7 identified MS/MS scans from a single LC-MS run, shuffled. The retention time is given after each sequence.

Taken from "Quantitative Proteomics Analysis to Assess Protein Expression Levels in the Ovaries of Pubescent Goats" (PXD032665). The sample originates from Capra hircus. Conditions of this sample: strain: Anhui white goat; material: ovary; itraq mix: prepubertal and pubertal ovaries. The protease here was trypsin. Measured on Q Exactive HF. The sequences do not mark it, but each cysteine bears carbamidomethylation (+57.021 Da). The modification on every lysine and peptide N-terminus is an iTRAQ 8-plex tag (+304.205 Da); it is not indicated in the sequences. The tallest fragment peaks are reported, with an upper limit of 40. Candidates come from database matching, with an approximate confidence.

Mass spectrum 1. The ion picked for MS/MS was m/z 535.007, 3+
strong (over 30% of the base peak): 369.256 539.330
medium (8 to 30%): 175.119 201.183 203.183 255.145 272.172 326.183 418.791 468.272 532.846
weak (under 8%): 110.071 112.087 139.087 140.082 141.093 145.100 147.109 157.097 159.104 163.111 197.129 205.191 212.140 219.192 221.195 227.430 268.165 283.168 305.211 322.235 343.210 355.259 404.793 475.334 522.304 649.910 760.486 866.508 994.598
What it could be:
  KVIDPVAPR, very high, 99%
Fragment matches: 112.09 (imm R-NH3), 175.12 (y1), 197.13 (int(PV)), 255.15 (y2-NH3), 268.17 (int(PVA)), 272.17 (y2), 305.21 (tag ion), 326.18 (y3-NH3), 343.21 (y3), 369.26 (b1++), 418.79 (b2++), 475.33 (b3++), 522.30 (y5-NH3), 532.85 (b4++), 539.33 (y5), 866.51 (y8)
RT (min): 31.2

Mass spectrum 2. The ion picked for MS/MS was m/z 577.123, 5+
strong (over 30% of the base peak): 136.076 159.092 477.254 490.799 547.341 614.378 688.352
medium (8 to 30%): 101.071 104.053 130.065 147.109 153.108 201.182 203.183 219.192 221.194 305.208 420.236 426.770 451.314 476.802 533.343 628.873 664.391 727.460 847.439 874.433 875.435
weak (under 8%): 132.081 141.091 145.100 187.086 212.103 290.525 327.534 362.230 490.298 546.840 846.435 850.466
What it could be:
  DKQLYAWNDGNQIIYK, very high, 99%
Fragment matches: 101.07 (imm Q), 136.08 (imm Y), 159.09 (imm W), 305.21 (tag ion), 420.24 (b1), 426.77 (b2++), 451.31 (y1), 490.80 (b3++), 547.34 (b4++), 614.38 (y2), 628.87 (b5++), 664.39 (b6++), 727.46 (y3)
RT (min): 42.8

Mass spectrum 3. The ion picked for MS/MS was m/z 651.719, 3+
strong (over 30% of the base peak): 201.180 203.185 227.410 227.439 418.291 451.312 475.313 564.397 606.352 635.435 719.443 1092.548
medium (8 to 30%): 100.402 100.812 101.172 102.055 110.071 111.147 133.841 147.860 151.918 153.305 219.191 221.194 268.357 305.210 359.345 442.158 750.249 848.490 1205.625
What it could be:
  LGMLEEDLLALK, very high, 99%
Fragment matches: 102.06 (imm E), 305.21 (tag ion), 418.29 (b1), 451.31 (y1), 475.31 (b2), 564.40 (y2), 606.35 (b3), 635.44 (y3), 719.44 (b4), 848.49 (b5), 1092.55 (b7), 1205.63 (b8)
RT (min): 60.0

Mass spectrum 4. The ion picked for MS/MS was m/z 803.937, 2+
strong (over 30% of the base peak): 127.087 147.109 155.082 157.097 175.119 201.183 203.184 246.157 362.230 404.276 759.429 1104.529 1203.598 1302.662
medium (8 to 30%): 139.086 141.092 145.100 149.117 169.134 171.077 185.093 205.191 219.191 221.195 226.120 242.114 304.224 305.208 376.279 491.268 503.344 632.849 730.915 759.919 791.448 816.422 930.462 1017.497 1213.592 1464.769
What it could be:
  VVSSGGPGSSLEAR, very high, 99%
Fragment matches: 175.12 (y1), 242.11 (int(PGS)), 246.16 (y2), 816.42 (y8), 930.46 (y10), 1017.50 (y11), 1104.53 (y12), 1203.60 (y13)
RT (min): 31.4

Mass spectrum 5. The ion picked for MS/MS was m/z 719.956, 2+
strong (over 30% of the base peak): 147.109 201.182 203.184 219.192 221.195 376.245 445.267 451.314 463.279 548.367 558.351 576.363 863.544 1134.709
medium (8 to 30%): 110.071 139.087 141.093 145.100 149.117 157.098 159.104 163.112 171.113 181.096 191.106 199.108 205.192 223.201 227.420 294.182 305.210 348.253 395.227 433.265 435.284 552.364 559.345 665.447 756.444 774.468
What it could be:
  ASLPTLTK, very high, 99%
Fragment matches: 171.11 (int(PT-CO)), 181.10 (int(PT-H2O)), 199.11 (int(PT)), 305.21 (tag ion), 348.25 (a1), 376.25 (b1), 435.28 (a2), 445.27 (b2-H2O), 451.31 (y1), 463.28 (b2), 548.37 (a3), 552.36 (y2), 558.35 (b3-H2O), 576.36 (b3), 665.45 (y3), 756.44 (b5-H2O), 774.47 (b5), 863.54 (y5)
RT (min): 37.8

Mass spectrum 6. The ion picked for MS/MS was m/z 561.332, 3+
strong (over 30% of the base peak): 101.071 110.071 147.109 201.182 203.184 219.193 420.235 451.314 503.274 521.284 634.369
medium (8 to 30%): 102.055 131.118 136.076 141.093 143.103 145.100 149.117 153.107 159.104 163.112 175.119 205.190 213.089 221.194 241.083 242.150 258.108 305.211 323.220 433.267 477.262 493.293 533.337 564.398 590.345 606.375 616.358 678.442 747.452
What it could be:
  DTILQENLK, very high, 99%
Fragment matches: 101.07 (imm Q), 102.06 (imm E), 242.15 (int(LQ)), 258.11 (int(QE)), 305.21 (tag ion), 420.24 (b1), 451.31 (y1), 493.29 (a2), 503.27 (b2-H2O), 521.28 (b2), 564.40 (y2), 606.38 (a3), 616.36 (b3-H2O), 634.37 (b3), 678.44 (y3), 747.45 (b4)
RT (min): 39.5

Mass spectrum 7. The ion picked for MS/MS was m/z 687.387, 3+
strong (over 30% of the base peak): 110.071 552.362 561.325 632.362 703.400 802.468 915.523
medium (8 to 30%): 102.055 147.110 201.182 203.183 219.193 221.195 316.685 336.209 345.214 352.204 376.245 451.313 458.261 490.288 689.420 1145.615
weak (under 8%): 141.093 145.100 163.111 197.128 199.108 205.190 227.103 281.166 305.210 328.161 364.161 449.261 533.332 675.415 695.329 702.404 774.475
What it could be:
  AGGAAAVITEPEHTK, very high, 99%
Fragment matches: 102.06 (imm E), 110.07 (imm H), 199.11 (int(EP-CO)), 227.10 (int(EP)), 305.21 (tag ion), 336.21 (y3-H2O++), 345.21 (y3++), 364.16 (int(PEH)), 376.25 (b1), 451.31 (y1), 458.26 (y5++), 490.29 (b3), 533.33 (a4), 552.36 (y2), 561.33 (b4), 632.36 (b5), 689.42 (y3), 703.40 (b6), 774.48 (a7), 802.47 (b7), 915.52 (y5)
RT (min): 31.6